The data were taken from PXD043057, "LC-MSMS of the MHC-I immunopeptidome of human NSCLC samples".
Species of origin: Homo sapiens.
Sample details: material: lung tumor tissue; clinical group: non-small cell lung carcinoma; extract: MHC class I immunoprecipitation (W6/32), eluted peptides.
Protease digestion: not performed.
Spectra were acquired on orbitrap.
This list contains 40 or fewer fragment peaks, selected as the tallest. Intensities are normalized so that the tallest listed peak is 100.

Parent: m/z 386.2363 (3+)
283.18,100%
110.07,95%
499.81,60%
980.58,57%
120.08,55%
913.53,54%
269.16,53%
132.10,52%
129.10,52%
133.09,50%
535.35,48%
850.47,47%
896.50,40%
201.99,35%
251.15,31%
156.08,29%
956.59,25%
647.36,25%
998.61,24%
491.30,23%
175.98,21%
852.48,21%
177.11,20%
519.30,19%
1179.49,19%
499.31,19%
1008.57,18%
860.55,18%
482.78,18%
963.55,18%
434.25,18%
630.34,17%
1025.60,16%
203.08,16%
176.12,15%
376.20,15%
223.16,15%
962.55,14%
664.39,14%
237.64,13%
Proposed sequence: KRFSQKIHL (prob. 99%)
Mods: none
Calculated monoisotopic mass: 1155.6877 Da
Share of listed intensity explained: 29%
Bond coverage: 4 of 8
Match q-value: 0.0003
Observed mass: 1155.687 Da
Fragment annotation: 110.07 [imm. H], 120.08 [imm. F], 269.16 [y2], 132.10 [y1], 251.15 [b4-H2O++], 647.36 [b5], 519.30 [b4], 1008.57 [b8-NH3], 630.34 [b5-NH3], 1025.60 [b8]